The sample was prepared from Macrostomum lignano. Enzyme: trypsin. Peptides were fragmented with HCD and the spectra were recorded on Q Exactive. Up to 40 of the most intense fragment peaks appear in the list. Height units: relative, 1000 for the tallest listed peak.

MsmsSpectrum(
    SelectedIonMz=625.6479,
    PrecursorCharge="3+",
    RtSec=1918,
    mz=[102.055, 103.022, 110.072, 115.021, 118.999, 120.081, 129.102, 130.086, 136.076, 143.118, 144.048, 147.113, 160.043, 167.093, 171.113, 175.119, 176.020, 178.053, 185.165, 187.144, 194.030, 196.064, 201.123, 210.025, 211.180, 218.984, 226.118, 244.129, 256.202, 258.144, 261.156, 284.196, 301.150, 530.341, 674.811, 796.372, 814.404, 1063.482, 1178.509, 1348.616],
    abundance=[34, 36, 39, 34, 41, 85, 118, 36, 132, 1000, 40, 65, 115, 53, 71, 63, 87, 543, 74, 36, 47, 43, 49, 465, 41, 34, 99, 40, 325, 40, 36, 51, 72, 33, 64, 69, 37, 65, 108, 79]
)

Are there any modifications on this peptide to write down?
Yes. Modification(s): carbamidomethylation on the N-terminus and carbamidomethylation on C9.

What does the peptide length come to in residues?
Length: 16 residues.

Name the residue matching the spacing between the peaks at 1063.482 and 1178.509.
The spacing comes out at 115.027. That corresponds to aspartate (D), residue mass 115.027.

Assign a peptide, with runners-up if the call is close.
[Carbamidomethyl]-ILGSVGIDC[Carbamidomethyl]EEDRLNK
Confidence in the match: very likely
Also possible: -

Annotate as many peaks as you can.
102.06  imm. E
129.10  y1-H2O+
130.09  y1-NH3+
143.12  a1+
147.11  y1+
171.11  b1+
244.13  y2-NH3+
256.20  a2+
258.14  int LGS
261.16  y2+
284.20  b2+
301.15  int GSVG
530.34  y4+
674.81  y11++
796.37  y14++
1063.48  y8+
1178.51  y9+
1348.62  y11+

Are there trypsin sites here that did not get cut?
1 left uncut: after R13.

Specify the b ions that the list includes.
b1 and b2.